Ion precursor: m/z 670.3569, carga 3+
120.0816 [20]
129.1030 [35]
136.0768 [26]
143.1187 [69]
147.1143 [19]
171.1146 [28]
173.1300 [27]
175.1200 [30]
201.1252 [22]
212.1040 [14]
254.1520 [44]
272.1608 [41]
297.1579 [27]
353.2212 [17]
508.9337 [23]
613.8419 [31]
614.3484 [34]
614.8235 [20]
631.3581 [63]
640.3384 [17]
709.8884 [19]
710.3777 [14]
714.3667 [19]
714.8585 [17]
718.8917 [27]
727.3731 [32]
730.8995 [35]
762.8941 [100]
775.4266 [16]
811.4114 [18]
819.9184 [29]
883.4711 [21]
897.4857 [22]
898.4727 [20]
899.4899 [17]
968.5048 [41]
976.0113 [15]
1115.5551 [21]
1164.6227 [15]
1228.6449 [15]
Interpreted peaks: 175.1200 = y1 | 640.3384 = y5 | 727.3731 = y6 | 897.4857 = y8 | 968.5048 = y9 | 1115.5551 = y10 | 1228.6449 = y11 | 614.8235 = y11(2+) | 714.3667 = y13(2+) | 762.8941 = y14(2+) | 819.9184 = y15(2+) | 171.1146 = b2 | 272.1608 = b3 | 730.8995 = y14-64(2+) | 811.4114 = y15-17(2+) | 254.1520 = b3-18 | 353.2212 = b4-18 | 143.1187 = a2 | 173.1300 = internal-TV-28 | 201.1252 = internal-TV | 212.1040 = internal-NP | 297.1579 = internal-PAQ
Proposed peptide: GITVNPAQLM[Oxidation]AGISHAAWR (very high)
Modifications: oxidation on M10 | Mass error: +8.8 ppm | Share of listed intensity explained: 61% | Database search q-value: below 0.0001 | Source protein: Glucose-6-phosphate isomerase (pgi, A0A8S0XBH7) | Residues: 250-268

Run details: The sample was sourced from Acididesulfobacillus acetoxydans. Peptides were produced with trypsin as the protease. MS/MS on Orbitrap Exploris 480, fragmentation by HCD.